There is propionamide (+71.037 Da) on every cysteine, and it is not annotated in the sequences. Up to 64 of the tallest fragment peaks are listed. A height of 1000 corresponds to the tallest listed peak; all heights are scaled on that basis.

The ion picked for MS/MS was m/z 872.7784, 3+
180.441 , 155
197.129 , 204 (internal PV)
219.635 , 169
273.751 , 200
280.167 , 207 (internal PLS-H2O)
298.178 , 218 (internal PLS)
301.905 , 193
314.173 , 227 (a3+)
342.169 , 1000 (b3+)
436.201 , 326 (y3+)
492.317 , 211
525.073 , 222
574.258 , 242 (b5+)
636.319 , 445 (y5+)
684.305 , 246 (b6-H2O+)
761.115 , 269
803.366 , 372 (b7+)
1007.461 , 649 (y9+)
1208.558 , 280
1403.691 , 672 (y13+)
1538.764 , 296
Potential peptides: {"(+27.99)-DVVMTQTPLSLPVSLGDQASISCR": "35%"}
Neutral mass: 2615.313 Da

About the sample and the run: The sample derives from Homo sapiens. Sample details: material: primary hepatic stellate cells; treatment: recombinant His-tagged TSG-6; time: 2 h; extract: anti-His tag co-immunoprecipitation. Proteins were proteolysed with trypsin. MS instrument: Orbitrap Fusion | fragmentation: HCD.